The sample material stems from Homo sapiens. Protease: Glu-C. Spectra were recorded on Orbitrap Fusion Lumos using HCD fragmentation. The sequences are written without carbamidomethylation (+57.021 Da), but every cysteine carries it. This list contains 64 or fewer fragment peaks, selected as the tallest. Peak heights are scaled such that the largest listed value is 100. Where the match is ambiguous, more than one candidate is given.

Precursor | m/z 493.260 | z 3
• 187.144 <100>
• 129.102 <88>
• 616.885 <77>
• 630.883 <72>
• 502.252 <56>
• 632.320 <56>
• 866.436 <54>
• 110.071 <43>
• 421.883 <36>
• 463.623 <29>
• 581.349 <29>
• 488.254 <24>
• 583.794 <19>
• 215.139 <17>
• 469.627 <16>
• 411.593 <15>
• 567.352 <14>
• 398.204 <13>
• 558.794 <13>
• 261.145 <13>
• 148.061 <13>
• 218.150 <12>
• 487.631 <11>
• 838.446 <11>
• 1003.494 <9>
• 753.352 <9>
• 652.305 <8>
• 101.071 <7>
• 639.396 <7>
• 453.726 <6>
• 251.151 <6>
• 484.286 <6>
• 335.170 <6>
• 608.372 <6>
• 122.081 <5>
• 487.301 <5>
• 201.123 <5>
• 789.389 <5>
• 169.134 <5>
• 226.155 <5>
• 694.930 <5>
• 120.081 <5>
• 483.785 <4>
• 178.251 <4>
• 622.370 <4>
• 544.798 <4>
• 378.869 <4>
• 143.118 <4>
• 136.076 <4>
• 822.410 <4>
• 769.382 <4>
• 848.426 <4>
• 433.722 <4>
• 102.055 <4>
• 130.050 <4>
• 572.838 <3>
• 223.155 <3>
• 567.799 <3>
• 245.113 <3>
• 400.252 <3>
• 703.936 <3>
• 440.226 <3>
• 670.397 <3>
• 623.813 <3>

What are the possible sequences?
- TLPGERPDTIHLE: confident, 99%

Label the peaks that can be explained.
ion	m/z
y1	148.061
y2	261.145
y3	398.204
y10++	583.794
y11++	632.320
y11+++	421.883
b2	215.139
b8	866.436
b8++	433.722
y1-H2O	130.050
y11-NH3++	623.813
b8-H2O	848.426
a2	187.144
a8	838.446
PGER internal	440.226
PGERPD internal	652.305
Imm-E	102.055
Imm-H	110.071